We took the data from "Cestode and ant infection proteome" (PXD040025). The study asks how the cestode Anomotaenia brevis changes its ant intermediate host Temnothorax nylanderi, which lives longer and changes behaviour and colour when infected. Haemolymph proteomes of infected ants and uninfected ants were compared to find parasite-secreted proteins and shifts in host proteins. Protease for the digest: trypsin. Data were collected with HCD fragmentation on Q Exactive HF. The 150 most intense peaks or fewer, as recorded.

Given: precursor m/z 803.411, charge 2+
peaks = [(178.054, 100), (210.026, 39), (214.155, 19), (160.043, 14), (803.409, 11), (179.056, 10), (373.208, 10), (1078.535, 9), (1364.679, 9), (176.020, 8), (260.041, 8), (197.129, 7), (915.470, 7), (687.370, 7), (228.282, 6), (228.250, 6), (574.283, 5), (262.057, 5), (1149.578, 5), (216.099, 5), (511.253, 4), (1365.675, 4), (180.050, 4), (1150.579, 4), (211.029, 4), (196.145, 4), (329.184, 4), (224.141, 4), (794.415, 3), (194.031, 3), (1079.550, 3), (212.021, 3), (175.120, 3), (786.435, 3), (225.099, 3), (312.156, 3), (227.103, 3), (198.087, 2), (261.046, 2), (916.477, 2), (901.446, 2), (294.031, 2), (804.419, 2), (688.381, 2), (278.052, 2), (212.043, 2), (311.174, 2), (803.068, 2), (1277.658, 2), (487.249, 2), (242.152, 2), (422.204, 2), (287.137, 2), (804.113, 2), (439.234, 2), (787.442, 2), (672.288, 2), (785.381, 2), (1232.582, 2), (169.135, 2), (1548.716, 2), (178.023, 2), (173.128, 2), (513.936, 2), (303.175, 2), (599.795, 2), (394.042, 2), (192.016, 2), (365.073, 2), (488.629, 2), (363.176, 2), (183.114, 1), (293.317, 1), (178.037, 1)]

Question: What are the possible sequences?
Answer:
1. QISQAYEVLSNPEK, 0.99

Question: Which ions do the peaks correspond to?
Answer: y3 373.208, y4 487.249, y5 574.283, y6 687.370, y7 786.435, y8 915.470, y9 1078.535, y10 1149.578, y11 1277.658, y12 1364.679, b2 242.152, b3 329.184, b2-18 224.141, b3-18 311.174, b3-17 312.156, b4-18 439.234, b5-17 511.253, b8-18 901.446, a2 214.155, precursor-18^2 794.415, precursor^2 803.409, int SQA 287.137, y7 13C 787.442, y8 13C 916.477, y10 13C 1150.579, y12 13C 1365.675

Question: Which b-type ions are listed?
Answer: b2 and b3.

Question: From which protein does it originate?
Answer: DnaJ homolog subfamily A member 4 isoform X1 (LOC112454541, A0A6J1PR37, Temnothorax curvispinosus), residues 49 to 62; it is shared, with other genes numbering 1.

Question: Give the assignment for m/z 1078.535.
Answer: The identity of the m/z 1078.535 peak is y9: the last 9 residues (YEVLSNPEK), charge 1+.